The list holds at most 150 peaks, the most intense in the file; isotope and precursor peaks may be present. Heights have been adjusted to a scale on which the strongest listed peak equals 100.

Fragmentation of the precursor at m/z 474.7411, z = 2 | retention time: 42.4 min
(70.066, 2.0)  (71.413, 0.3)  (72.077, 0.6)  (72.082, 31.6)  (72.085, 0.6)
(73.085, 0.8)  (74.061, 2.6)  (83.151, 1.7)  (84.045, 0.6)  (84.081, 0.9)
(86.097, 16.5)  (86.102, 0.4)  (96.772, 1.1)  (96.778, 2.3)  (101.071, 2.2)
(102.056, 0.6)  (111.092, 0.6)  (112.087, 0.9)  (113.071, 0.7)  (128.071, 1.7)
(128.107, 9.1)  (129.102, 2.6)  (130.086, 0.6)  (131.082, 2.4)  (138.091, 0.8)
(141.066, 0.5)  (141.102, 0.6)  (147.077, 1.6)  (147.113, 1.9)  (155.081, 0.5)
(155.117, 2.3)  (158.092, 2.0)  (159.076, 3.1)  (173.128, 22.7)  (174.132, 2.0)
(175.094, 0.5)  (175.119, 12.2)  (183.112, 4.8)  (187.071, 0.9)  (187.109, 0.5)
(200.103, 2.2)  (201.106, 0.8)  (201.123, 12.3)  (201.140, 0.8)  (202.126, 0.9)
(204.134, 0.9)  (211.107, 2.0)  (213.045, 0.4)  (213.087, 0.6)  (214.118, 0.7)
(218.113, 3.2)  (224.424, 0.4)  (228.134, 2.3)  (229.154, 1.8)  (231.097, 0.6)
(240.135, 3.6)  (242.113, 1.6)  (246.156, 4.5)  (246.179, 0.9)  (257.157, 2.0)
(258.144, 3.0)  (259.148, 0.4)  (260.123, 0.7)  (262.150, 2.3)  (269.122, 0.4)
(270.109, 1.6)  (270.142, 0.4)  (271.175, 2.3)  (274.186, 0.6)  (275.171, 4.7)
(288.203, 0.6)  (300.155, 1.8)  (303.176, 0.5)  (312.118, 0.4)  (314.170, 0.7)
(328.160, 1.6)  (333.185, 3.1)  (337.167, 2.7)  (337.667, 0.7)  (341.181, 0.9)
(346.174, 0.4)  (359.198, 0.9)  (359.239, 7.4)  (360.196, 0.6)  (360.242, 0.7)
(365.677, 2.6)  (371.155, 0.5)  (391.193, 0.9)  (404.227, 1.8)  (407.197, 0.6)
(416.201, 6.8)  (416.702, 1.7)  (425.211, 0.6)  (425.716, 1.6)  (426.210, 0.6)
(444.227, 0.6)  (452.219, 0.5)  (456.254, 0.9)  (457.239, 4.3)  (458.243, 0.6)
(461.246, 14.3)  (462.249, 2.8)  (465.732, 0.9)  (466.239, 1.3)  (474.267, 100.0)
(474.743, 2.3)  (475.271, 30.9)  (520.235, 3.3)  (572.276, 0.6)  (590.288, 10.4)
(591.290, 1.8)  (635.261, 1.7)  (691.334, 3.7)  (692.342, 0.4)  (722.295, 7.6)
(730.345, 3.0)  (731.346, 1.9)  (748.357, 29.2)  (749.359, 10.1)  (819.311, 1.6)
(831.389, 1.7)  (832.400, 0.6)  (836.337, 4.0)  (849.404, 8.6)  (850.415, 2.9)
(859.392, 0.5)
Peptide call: VTGTEGASAR - secure
Error: +0.4 ppm; Matched intensity: 47%; Bond coverage: 9 of 9; Precursor neutral mass: 947.468 Da; Order not fixed by the main ion series: none
Matched peaks:
175.119,y1
246.156,y2
333.185,y3
404.227,y4
461.246,y5
590.288,y6
691.334,y7
346.174,y7^2+
748.357,y8
849.404,y9
425.211,y9^2+
201.123,b2
258.144,b3
359.198,b4
158.092,y1-17
444.227,y5-17
572.276,y6-18
337.167,y7-18^2+
730.345,y8-18
365.677,y8-18^2+
831.389,y9-18
416.201,y9-18^2+
183.112,b2-18
240.135,b3-18
341.181,b4-18
173.128,a2
465.732,prec-18^2+
474.743,prec^2+
131.082,int TG-28
141.066,int TG-18
159.076,int TG
187.071,int EG
213.087,int TE-18
231.097,int TE
242.113,int TGT-18
260.123,int TGT
72.082,imm V
74.061,imm T
84.045,imm E-18
102.056,imm E
112.087,imm R-17
73.085,imm V M+1
174.132,a2 M+1
202.126,b2 M+1
259.148,b3 M+1
337.667,y7-18^2+ M+1
416.702,y9-18^2+ M+1
462.249,y5 M+1
591.290,y6 M+1
692.342,y7 M+1
731.346,y8-18 M+1
749.359,y8 M+1
832.400,y9-18 M+1
850.415,y9 M+1

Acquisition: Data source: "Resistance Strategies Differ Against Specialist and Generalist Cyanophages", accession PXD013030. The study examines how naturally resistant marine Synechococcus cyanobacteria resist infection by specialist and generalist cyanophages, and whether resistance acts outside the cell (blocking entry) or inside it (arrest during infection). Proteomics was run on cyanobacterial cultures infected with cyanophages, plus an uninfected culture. The peptides result from digestion with trypsin. The fragmentation method was HCD, and the measurements were made on Q Exactive.